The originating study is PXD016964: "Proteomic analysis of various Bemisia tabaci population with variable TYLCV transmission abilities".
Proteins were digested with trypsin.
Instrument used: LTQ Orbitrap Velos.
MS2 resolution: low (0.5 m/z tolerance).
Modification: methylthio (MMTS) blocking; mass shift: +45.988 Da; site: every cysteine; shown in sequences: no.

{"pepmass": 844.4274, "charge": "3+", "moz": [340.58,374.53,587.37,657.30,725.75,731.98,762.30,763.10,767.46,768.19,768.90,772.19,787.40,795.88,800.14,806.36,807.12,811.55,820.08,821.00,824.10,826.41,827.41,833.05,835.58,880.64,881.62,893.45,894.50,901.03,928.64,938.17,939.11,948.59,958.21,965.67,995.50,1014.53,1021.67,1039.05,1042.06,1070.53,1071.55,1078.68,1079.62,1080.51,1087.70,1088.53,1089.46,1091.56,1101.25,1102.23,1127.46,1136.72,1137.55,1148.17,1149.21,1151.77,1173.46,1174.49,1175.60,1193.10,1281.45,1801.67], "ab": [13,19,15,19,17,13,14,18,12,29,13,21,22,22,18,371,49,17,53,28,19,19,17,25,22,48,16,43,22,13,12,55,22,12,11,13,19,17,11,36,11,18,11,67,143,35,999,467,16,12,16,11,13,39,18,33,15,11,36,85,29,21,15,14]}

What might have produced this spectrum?
DGGKPSDDLLAAINRDFGSLDNLK
Probability correct: 0.99
Other candidates: none

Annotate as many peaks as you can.
mz,ion
880.64,y16^2+
938.17,y17^2+
1039.05,y19^2+
1087.70,y20^2+
787.40,y22^3+
806.36,y23^3+
772.19,b8
820.08,b16^2+
1079.62,b21^2+
1136.72,b22^2+
1193.10,b23^2+
795.88,b23^3+
1078.68,y20-H2O^2+